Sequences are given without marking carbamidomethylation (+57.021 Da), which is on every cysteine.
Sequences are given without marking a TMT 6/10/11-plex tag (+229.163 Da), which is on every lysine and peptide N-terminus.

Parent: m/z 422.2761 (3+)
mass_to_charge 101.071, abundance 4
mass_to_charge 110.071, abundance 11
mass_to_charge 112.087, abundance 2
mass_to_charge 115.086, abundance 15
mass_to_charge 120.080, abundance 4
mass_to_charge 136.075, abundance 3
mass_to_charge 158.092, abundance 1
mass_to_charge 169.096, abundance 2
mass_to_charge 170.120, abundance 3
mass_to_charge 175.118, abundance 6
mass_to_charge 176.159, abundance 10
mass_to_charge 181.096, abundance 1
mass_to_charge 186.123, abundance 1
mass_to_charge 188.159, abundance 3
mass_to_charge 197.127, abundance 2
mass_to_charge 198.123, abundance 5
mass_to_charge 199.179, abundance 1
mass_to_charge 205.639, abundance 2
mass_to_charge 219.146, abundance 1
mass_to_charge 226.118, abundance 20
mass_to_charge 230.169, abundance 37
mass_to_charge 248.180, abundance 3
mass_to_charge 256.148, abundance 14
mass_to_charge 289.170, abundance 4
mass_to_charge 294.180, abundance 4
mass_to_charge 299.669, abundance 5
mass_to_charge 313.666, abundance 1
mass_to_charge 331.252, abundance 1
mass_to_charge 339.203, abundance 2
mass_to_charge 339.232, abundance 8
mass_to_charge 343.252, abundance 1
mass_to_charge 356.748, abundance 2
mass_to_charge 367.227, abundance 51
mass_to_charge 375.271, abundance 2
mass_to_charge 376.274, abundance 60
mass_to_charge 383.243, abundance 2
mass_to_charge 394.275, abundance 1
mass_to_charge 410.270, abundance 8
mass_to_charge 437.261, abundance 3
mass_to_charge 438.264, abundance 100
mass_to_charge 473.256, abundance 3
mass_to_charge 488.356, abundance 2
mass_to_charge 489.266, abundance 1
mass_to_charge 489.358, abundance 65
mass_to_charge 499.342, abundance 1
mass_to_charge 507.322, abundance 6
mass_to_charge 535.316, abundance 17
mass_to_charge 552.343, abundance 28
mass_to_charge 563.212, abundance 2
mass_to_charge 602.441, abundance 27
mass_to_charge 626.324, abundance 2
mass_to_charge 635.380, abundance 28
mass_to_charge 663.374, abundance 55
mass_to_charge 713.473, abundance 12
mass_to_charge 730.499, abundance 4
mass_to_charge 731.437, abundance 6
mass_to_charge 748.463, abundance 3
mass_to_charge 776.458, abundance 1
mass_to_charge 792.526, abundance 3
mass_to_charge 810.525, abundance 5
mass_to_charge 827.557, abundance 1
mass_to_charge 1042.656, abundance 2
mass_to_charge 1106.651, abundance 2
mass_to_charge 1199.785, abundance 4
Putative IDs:
1. HAPQILK [0.99]
Formula: C53[13C]8H103N13[15N]2O13
Calculated mass: 1263.8069 Da
From protein: Signal transducer and activator of transcription (NEMVEDRAFT_v1g241935, A7S084)
Observed mass: 1263.806 Da
Ions assigned: 101.071: imm(Q), 110.071: imm(H), 169.096: int AP, 198.123: int PQ-CO, 226.118: int PQ, 230.169: tag ion, 339.203: int PQI, 339.232: a1+, 367.227: b1+, 376.274: y1+, 410.270: a2+, 438.264: b2+, 489.358: y2+, 507.322: a3+, 535.316: b3+, 602.441: y3+, 635.380: a4+, 663.374: b4+, 713.473: y4-NH3+, 730.499: y4+, 748.463: a5+, 776.458: b5+, 810.525: y5-NH3+, 827.557: y5+

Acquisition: Taxonomy: Nematostella vectensis. Sample details: material: decellularized mesoglea (extracellular matrix). The sample was digested using trypsin. For these measurements the instrument was Q Exactive.